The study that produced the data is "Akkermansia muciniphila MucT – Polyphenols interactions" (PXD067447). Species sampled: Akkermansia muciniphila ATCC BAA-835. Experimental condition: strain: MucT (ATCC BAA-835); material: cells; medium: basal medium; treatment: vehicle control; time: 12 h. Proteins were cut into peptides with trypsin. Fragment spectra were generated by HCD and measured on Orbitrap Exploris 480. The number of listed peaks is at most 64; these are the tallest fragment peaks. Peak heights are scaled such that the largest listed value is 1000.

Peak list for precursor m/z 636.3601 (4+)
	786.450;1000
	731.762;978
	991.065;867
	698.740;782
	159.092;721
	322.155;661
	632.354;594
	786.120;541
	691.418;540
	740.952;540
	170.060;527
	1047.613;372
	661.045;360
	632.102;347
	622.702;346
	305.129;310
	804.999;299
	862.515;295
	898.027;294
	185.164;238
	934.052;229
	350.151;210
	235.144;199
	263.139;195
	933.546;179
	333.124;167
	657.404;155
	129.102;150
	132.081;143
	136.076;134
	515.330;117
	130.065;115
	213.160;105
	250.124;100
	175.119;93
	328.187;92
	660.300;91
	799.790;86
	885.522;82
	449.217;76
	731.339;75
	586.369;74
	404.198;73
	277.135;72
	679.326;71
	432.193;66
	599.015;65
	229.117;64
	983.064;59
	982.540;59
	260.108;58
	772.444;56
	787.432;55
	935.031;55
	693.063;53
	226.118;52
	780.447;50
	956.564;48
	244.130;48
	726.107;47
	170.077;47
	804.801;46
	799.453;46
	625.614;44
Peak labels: 786.450 (y_7+), 731.762 (y_21+++), 991.065 (y_19++), 698.740 (y_20+++), 159.092 (immonium W), 322.155 (a_2+), 632.354 (prec-NH3++++ isotope), 786.120 (y_22+++), 691.418 (y_13++), 740.952 (y_14++), 1047.613 (y_20++), 661.045 (y_19+++), 632.102 (prec-NH3++++), 622.702 (y_18+++), 804.999 (y_15++), 862.515 (y_16++), 898.027 (y_17++), 185.164 (VI-CO internal), 934.052 (y_18++ isotope), 350.151 (b_2+), 235.144 (YV-CO internal), 263.139 (YV internal), 933.546 (y_18++), 657.404 (y_6+), 136.076 (immonium Y), 515.330 (y_4+), 213.160 (VI internal), 175.119 (y_1+), 328.187 (VID internal), 885.522 (y_8+), 449.217 (b_3+), 586.369 (y_5+), 229.117 (ID internal), 982.540 (y_19-NH3++), 956.564 (y_9+), 244.130 (DK internal)
What it could be:
1) WYVIDAADKVLGRVAVEAANILR (confidence 99%)
Theoretical neutral mass: 2541.4067 Da
Mass error: +1.8 ppm
Cleavages seen: 17 of 22
Species: Akkermansia muciniphila
Stretches of unproven order: L11-V14, N20-L22